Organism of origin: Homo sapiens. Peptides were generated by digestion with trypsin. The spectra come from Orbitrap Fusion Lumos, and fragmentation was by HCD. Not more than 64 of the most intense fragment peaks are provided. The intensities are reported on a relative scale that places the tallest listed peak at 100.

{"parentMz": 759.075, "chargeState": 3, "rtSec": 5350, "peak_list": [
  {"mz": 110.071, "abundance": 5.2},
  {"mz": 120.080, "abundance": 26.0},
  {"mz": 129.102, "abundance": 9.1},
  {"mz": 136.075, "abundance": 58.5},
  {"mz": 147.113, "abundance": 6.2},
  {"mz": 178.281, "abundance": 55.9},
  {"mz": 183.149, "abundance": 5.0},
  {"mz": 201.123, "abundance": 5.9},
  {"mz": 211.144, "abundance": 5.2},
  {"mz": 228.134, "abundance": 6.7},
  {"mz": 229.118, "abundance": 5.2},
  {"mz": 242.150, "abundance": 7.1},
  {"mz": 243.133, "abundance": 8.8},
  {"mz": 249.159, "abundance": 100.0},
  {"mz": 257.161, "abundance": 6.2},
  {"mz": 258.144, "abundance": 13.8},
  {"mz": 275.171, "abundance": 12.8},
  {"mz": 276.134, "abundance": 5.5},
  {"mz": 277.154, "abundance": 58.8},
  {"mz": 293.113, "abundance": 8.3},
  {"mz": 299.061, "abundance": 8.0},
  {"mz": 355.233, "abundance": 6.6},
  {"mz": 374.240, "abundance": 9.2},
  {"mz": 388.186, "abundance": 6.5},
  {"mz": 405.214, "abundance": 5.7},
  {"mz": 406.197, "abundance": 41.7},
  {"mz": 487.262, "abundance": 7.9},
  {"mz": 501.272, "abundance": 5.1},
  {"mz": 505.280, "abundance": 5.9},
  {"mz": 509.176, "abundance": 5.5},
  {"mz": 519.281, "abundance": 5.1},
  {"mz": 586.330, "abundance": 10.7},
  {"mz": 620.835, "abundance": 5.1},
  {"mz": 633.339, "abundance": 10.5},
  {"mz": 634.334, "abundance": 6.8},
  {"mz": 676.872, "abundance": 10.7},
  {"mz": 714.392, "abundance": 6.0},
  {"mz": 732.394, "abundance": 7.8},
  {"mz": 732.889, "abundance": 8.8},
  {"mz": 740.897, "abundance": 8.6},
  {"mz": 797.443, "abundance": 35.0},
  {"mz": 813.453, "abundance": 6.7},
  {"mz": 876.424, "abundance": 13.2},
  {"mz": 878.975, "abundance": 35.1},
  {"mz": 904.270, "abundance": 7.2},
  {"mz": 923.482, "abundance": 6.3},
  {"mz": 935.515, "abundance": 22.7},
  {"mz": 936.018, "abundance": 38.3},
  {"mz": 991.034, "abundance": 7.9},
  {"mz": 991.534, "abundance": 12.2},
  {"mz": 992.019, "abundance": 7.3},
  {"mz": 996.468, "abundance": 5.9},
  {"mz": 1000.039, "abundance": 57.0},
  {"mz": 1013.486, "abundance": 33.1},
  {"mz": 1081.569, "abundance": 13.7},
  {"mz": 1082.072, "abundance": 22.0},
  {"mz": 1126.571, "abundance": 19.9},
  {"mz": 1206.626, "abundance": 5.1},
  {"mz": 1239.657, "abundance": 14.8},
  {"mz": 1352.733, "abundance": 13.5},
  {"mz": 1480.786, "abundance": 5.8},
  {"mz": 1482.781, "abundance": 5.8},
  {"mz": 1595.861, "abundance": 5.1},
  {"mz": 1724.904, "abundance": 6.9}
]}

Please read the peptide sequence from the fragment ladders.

Taking the precursor at m/z 759.075 with its charge of 3+, we get a neutral mass of 2274.203 Da.

y series, read from the C-terminus, starting from water plus a proton (19.018):
y1 147.113: +128.095 = K
y2 275.171: +128.058 = Q
y3 374.240: +99.069 = V
y4 505.280: +131.040 = M
y5 633.339: +128.059 = Q
y7 876.424: +243.085 = possibly D + Q, or E + N, or G + W
y8 1013.486: +137.062 = H
y9 1126.571: +113.085 = L/I
y10 1239.657: +113.086 = L/I
y11 1352.733: +113.076 = L/I
y12 1480.786: +128.053 = Q
What is left from the last y ion to MH+: 794.42 = residues not identified by this step

Start at 1.007 (a proton) and follow the b series from the N-terminus:
b2 277.154: +276.147 = possibly L/I + Y
b3 406.197: +129.043 = E
b4 519.281: +113.084 = L/I
b(n) 923.482: +404.201 = residues not identified by this step

Given the precursor mass, the b ion at 519.281 and the y ion at 1480.786 break bonds that are 276.15 apart: possibly L/I + Y

These singly charged ions give only part of the sequence: [276.147 Da]EL[276.15 Da]QLLLH[243.085 Da]QMVQK. L is written for L/I.

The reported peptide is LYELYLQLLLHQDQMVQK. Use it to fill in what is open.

Gap 276.147 -> LY (276.147)
Gap 276.15 -> YL (276.147)
Gap 243.085 -> QD (243.086)
The peptide's calculated mass is 2274.208 Da.

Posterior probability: 0.99
Assignments: 110.071 = imm(H); 129.102 = y1-H2O; 136.075 = imm(Y); 147.113 = y1; 228.134 = internal VQ; 242.150 = internal LQ; 243.133 = internal EL; 249.159 = a2; 257.161 = y2-H2O; 258.144 = y2-NH3; 275.171 = y2; 277.154 = b2; 293.113 = internal YE; 355.233 = internal LQL; 374.240 = y3; 388.186 = b3-H2O; 405.214 = internal YLQ; 406.197 = b3; 501.272 = b4-H2O; 505.280 = y4; 519.281 = b4; 633.339 = y5; 676.872 = y11++; 732.394 = y12-NH3++; 732.889 = y12-NH3++ iso1; 740.897 = y12++; 797.443 = y13++; 876.424 = y7; 878.975 = y14++; 923.482 = b7; 935.515 = y15++; 936.018 = y15++ iso1; 991.034 = y16-H2O++; 991.534 = y16-H2O++ iso1; 992.019 = b16-H2O++; 1000.039 = y16++; 1013.486 = y8; 1081.569 = y17++; 1082.072 = y17++ iso1; 1126.571 = y9; 1239.657 = y10; 1352.733 = y11; 1480.786 = y12